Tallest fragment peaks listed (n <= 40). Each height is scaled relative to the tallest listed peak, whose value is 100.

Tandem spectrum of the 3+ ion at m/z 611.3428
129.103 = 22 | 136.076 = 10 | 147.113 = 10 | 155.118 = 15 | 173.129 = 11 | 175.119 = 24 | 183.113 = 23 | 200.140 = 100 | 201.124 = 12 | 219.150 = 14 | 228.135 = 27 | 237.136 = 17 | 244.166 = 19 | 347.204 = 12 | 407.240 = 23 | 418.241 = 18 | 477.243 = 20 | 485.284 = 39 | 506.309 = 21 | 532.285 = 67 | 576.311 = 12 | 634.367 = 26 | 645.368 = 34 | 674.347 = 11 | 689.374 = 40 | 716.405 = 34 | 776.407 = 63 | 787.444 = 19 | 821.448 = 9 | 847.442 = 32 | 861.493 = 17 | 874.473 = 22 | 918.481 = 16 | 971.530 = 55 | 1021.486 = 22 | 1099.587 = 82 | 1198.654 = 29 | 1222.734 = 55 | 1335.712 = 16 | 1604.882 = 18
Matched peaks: y1 (175.119), y3 (347.204), y4 (418.241), y5 (532.285), y6 (645.368), y7 (716.405), y8 (787.444), y9 (874.473), y10 (971.530), y12 (1099.587), y13 (1198.654), y14 (1335.712), y17 (1604.882), b2 (228.135), b6 (634.367), b9 (861.493), a2 (200.140), internal-VH (237.136), internal-GIVH (407.240)
Best hit: NIGIVHVGAPSAALNAATR (confident)
Mods: none
Theoretical neutral mass: 1831.0064 Da
Error: +0.1 ppm
Share of listed intensity explained: 57%
Cleavages seen: 13 of 18
Source protein: ATP-dependent 6-phosphofructokinase subunit alpha (PFK1, P16861)
Residues: 595-613
Specificity: one end was not made by the enzyme
Residues whose order the peaks leave open: N1-I2, G3-V5, G8-A9, A17-T18

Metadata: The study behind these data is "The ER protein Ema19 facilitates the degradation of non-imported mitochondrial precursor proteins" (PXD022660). The study's record names Chlamydomonas reinhardtii and Saccharomyces cerevisiae. Yeast grown in full glucose medium, glass-bead lysis, GFP-Trap pull-down, on-bead trypsin digest, C18 stage tips; 30 cm C18 column, 90 min gradient, Q Exactive HF, data-dependent top15 HCD. Recorded for this sample: material: cell lysate; medium: full medium with 2% glucose; extract: GFP-Trap co-immunoprecipitation, on-bead tryptic digest. The peptides come from proteins digested with trypsin. Note that the instrument was Q Exactive HF. Processing: isotope clusters collapsed and converted to charge 1; other peaks left as measured.